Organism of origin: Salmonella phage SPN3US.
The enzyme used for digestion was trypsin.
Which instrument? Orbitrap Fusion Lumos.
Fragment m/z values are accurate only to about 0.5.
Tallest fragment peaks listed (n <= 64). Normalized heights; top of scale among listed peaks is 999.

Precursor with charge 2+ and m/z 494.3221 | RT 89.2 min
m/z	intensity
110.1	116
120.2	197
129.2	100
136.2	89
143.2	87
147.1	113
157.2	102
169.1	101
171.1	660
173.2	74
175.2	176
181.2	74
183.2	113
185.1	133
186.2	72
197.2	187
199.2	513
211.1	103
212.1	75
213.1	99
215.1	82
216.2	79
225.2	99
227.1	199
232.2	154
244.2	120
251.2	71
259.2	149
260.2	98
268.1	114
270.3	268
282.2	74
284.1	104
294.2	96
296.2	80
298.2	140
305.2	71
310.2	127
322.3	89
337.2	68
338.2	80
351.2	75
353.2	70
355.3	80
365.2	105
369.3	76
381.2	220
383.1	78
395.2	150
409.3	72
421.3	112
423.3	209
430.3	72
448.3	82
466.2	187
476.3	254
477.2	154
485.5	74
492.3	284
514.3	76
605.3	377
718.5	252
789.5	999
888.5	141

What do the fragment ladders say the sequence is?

The 2+ precursor at m/z 494.3221 corresponds to a neutral mass of 986.630 Da.

y series | from C-terminus | start H2O + H+ (19.018):
y1 175.2: +156.2 = R
y2 322.3: +147.1 = F
y3 421.3: +99.0 = V
y4 492.3: +71.0 = A
y5 605.3: +113.0 = L/I
y6 718.5: +113.2 = L/I
y7 789.5: +71.0 = A
y8 888.5: +99.0 = V
Subtract the last y ion from the whole peptide (MH+): 99.1 = V

From the N-terminus, the b series, with one proton (1.007) as its origin:
b2 199.2: +198.2 = maybe P + T, or V + V; order not shown
b3 270.3: +71.1 = A
b4 383.1: +112.8 = L/I

Peptide: VVALLAVFR | calculated mass: 986.628 Da. Caveat: nothing in these steps tells L from I.

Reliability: confident, 99%
Peak identities: 120.2 -> imm F, 157.2 -> y1-H2O, 171.1 -> a2, 175.2 -> y1, 181.2 -> b2-H2O, 199.2 -> b2, 270.3 -> b3, 305.2 -> y2-NH3, 322.3 -> y2, 355.3 -> a4, 365.2 -> b4-H2O, 383.1 -> b4, 395.2 -> y7++, 421.3 -> y3, 485.5 -> p-H2O++, 492.3 -> y4, 605.3 -> y5, 718.5 -> y6, 789.5 -> y7, 888.5 -> y8